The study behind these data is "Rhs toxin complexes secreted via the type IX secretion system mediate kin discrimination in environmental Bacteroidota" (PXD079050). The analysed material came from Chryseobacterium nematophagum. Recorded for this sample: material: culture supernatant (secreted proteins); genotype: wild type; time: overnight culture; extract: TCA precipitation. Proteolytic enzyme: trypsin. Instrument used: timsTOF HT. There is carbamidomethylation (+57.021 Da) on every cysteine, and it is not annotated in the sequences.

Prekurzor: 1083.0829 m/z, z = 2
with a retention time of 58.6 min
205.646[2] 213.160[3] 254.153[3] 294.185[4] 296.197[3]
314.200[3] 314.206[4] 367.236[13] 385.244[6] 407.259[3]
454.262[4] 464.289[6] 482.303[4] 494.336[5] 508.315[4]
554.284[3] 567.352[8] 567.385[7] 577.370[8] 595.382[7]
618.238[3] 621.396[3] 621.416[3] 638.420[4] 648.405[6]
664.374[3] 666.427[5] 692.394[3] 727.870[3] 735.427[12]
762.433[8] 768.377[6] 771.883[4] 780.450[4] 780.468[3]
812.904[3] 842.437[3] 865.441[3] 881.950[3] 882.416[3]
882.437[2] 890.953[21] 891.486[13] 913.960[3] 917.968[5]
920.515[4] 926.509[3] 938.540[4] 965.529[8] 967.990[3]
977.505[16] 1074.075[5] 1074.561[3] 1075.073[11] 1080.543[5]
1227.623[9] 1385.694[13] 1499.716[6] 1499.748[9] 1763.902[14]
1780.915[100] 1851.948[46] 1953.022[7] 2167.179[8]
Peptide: LVTAPLANGTFN(deam)TQDLTLFK (probable, 95%)
Chemical formula: C99H157N23O31 | Theoretical neutral mass: 2164.1416 Da | Share of listed intensity explained: 71% | Order not shown by the fragments: L1-V2, G9-T10, T13-D15, F19-K20
Assigned peaks: b2+ at 213.160, y2+ at 294.185, b3-H2O+ at 296.197, b3+ at 314.206, b4-H2O+ at 367.236, b4+ at 385.244, y3+ at 407.259, b5-H2O+ at 464.289, b5+ at 482.303, y4+ at 508.315, a6+ at 567.385, b6-H2O+ at 577.370, b6+ at 595.382, y5+ at 621.396, a7+ at 638.420, b7-H2O+ at 648.405, b7+ at 666.427, b8+ at 780.468, y15++ at 842.437, y16-H2O++ at 881.950, y16-NH3++ at 882.437, y16++ at 890.953, y17-NH3++ at 917.968, b10-H2O+ at 920.515, b10+ at 938.540, y8+ at 965.529, y18-H2O++ at 967.990, prec-H2O++ at 1074.075, prec-NH3++ at 1074.561, y9+ at 1080.543, y10+ at 1227.623, y12+ at 1385.694, y13+ at 1499.748, y16-NH3+ at 1763.902, y16+ at 1780.915, y17+ at 1851.948, y18+ at 1953.022